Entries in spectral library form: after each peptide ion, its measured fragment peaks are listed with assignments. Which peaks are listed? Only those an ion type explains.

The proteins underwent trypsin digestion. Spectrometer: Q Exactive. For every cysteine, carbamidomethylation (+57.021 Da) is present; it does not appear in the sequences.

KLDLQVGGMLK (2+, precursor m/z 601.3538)
Mz=214.117; ab=18; assignment=internal-VGG
Mz=224.175; ab=17; assignment=b2-H2O
Mz=242.185; ab=40; assignment=b2
Mz=260.196; ab=82; assignment=y2
Mz=285.154; ab=22; assignment=internal-QVG
Mz=357.175; ab=61; assignment=internal-DLQ
Mz=391.235; ab=47; assignment=y3
Mz=448.257; ab=21; assignment=y4
Mz=505.279; ab=48; assignment=y5
Mz=592.836; ab=22; assignment=precursor-NH3 2+
Mz=598.350; ab=39; assignment=b5
Mz=604.344; ab=38; assignment=y6
Mz=697.421; ab=20; assignment=b6
Mz=794.432; ab=42; assignment=b8-NH3
Mz=811.461; ab=100; assignment=b8
Mz=925.479; ab=42; assignment=b9-NH3
Mz=942.501; ab=92; assignment=b9
Mz=943.504; ab=93; assignment=b9 M+1
Mz=960.513; ab=96; assignment=y9
Mz=1073.593; ab=81; assignment=y10
Confidence: probable, 90%
Lower-ranked matches: KLDQLVGGMLK - outside chance, 5%

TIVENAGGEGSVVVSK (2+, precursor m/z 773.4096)
Mz=185.164; ab=18; assignment=internal-IV-CO
Mz=187.143; ab=100; assignment=a2
Mz=201.122; ab=8; assignment=internal-VE-CO
Mz=213.159; ab=6; assignment=internal-IV
Mz=215.138; ab=79; assignment=b2
Mz=229.118; ab=17; assignment=internal-VE
Mz=234.144; ab=27; assignment=y2
Mz=244.092; ab=6; assignment=internal-EN
Mz=314.207; ab=21; assignment=b3
Mz=333.213; ab=27; assignment=y3
Mz=343.160; ab=9; assignment=internal-VEN
Mz=432.278; ab=15; assignment=y4
Mz=675.401; ab=8; assignment=y7
Mz=861.458; ab=8; assignment=y9
Mz=918.482; ab=47; assignment=y10
Mz=989.524; ab=21; assignment=y11
Mz=1103.566; ab=21; assignment=y12
Mz=1215.591; ab=6; assignment=y13-NH3
Mz=1232.613; ab=23; assignment=y13
Mz=1331.675; ab=15; assignment=y14
Confidence: secure, 99%